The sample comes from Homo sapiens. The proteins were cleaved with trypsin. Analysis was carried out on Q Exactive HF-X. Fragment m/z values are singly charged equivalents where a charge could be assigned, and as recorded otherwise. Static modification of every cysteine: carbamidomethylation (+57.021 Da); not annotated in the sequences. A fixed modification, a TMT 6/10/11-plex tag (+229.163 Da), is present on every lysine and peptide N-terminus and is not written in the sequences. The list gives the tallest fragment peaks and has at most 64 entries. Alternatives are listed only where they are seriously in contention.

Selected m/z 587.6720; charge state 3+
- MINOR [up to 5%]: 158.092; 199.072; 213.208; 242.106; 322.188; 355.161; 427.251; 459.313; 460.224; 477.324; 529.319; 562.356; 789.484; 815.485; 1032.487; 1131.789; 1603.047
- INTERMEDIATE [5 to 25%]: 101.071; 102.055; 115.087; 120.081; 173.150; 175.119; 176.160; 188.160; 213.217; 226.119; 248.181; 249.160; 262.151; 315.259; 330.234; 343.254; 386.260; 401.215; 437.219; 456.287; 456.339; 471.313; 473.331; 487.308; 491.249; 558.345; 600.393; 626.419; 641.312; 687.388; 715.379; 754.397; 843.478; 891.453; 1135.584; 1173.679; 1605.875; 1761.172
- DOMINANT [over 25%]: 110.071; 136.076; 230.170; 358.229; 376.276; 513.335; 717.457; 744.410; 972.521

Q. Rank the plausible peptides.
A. QISEGVEYIHK 0.99

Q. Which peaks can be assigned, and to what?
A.
101.07 → Imm-Q
102.06 → Imm-E
110.07 → Imm-H
136.08 → Imm-Y
230.17 → tag ion
330.23 → a1+
358.23 → b1+
376.28 → y1+
471.31 → b2+
513.34 → y2+
558.35 → b3+
626.42 → y3+
687.39 → b4+
744.41 → b5+
789.48 → y4+
815.49 → a6+
843.48 → b6+
972.52 → b7+
1135.58 → b8+

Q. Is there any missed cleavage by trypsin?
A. Missed cleavages: none.